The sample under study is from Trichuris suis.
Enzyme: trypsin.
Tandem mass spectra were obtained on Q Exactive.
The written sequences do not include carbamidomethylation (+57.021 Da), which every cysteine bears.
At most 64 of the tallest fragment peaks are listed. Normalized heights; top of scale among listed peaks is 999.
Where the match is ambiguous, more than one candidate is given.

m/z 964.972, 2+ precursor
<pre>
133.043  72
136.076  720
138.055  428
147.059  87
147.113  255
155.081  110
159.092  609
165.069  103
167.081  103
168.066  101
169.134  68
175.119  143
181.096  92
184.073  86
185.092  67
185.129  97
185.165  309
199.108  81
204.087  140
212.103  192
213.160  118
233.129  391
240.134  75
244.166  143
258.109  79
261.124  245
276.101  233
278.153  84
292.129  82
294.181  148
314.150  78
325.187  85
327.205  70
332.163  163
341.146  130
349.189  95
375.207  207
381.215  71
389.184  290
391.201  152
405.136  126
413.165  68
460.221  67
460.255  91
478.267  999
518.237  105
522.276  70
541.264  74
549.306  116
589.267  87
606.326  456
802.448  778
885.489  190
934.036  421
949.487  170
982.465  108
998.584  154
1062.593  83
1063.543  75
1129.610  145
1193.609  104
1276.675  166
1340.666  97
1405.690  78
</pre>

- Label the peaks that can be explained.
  {"y1": 147.11, "y2": 294.18, "y3": 381.22, "y4": 478.27, "y5": 549.31, "y6": 606.33, "y8": 802.45, "y9": 949.49, "y11": 1193.61, "y12": 1340.67, "b2": 185.13, "b3": 332.16, "b4": 460.22, "b5": 589.27, "y4-H2O": 460.26, "y9-CH4SO": 885.49, "y11-CH4SO": 1129.61, "y12-CH4SO": 1276.68, "b3-H2O": 314.15, "internal PVGA": 325.19}

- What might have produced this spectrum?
  LAM(ox)QEFMLM(ox)PVGAPSFK (prob. 95%)

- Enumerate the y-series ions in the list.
  y1, y2, y3, y4, y5, y6, y8, y9, y11 and y12.

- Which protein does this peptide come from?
  Enolase (M513_09564, A0A085LX43), residues 229 to 245 (shared; other genes: 1).

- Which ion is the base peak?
  That peak, m/z 478.267, is y4: the last 4 residues (PSFK), charge 1+.

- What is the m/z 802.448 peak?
  Assignment for m/z 802.448: y8, i.e. the last 8 residues (PVGAPSFK), charge 1+.